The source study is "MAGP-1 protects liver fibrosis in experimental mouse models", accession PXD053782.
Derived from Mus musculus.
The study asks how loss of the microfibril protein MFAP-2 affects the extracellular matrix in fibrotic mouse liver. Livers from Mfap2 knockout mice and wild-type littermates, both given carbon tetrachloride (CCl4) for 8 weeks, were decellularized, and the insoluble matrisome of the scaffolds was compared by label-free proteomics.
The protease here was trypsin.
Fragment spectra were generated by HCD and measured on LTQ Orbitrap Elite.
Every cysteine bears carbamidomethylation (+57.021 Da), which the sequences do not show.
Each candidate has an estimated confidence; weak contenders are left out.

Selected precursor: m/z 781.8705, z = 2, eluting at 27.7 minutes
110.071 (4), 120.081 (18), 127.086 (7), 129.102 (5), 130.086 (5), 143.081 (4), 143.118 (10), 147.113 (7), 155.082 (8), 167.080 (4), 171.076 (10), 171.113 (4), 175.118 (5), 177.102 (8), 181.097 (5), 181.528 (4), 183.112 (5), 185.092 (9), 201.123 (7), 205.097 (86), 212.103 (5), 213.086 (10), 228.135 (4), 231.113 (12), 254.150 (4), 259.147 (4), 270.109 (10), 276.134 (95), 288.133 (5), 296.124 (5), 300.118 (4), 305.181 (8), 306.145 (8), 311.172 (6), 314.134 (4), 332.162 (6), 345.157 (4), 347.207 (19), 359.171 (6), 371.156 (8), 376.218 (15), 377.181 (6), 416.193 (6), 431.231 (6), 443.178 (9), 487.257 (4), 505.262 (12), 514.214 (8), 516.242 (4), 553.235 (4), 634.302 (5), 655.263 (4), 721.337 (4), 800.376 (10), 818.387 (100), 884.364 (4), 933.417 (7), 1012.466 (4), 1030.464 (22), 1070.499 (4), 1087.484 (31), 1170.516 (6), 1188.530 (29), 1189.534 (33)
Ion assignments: 147.113: y1 | 305.181: y3 | 376.218: y4 | 505.262: y5 | 634.302: y6 | 721.337: y7 | 818.387: y8 | 933.417: y9 | 1030.464: y10 | 1087.484: y11 | 1188.530: y12 | 205.097: b2 | 276.134: b3 | 129.102: y1-H2O | 130.086: y1-NH3 | 487.257: y5-H2O | 800.376: y8-H2O | 1012.466: y10-H2O | 1170.516: y12-H2O | 177.102: a2 | 127.086: int(GP-CO) | 143.118: int(AV-CO) | 155.082: int(GP) | 167.080: int(PS-H2O) | 171.113: int(AV) | 183.112: int(VT-H2O) | 185.092: int(PS) | 201.123: int(VT) | 213.086: int(PD) | 228.135: int(GAV) | 270.109: int(GPD) | 296.124: int(PSE-H2O) | 300.118: int(DPS) | 314.134: int(PSE) | 371.156: int(TGPD) | 443.178: int(PSEE) | 514.214: int(PSEEA) | 120.081: F immonium | 1189.534: y12 13C
Likeliest peptide: FGAVTGPDPSEEAGTK
Chance of being right: 0.99
Modifications: none
Elemental formula: C67H103N17O26
Precursor error: +0.3 ppm
Cleavages seen: 13 of 15
Termini: one end was not made by the enzyme